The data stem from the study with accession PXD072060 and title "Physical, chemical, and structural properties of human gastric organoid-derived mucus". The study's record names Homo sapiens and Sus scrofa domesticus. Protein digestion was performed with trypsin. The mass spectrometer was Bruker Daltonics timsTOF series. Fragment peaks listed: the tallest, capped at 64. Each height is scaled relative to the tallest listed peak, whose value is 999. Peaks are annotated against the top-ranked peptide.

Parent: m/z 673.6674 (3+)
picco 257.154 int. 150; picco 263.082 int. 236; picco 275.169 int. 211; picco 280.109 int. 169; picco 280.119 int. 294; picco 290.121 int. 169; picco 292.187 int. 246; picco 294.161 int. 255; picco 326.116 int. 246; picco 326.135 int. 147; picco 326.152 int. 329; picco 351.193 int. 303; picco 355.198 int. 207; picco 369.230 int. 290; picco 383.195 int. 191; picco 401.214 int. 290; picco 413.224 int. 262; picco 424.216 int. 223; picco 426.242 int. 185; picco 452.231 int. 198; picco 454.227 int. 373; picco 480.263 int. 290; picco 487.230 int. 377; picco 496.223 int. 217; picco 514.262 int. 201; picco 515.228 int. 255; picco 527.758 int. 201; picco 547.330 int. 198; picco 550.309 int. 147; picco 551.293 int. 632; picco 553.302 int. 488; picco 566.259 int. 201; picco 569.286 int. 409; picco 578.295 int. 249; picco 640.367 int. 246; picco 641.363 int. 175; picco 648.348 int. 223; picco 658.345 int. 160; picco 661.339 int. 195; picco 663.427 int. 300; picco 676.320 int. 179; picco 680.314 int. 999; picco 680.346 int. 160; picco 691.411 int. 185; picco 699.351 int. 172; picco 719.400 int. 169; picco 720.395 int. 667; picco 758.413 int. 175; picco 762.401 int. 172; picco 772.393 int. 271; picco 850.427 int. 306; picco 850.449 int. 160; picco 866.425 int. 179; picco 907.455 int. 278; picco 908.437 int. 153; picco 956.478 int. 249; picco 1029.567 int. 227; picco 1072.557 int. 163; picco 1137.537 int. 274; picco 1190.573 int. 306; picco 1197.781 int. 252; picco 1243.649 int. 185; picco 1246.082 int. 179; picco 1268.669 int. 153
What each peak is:
680.314	y6
551.293	b5
850.427	b8
480.263	internal-PPWV
907.455	b9
1137.537	b11-H2O
515.228	internal-PSLGC(cam)
326.116	y2
648.348	b6
496.223	y4
355.198	internal-PSLG
452.231	b4
719.400	b7
1268.669	b12
Best candidate: APPWVPAMGFTLAPSLGC(cam)F - near certain, 99%
Modified residues: carbamidomethylation on C18
Calculated monoisotopic mass: 2017.9794 Da
Backbone bonds with an ion: 10 of 18
Protein: Translocator protein (TSPO, P30536)
Location: 2-20
Species: Homo sapiens
Residues whose order the peaks leave open: A1-W4, F10-L12, P14-S15, L16-G17, C18-F19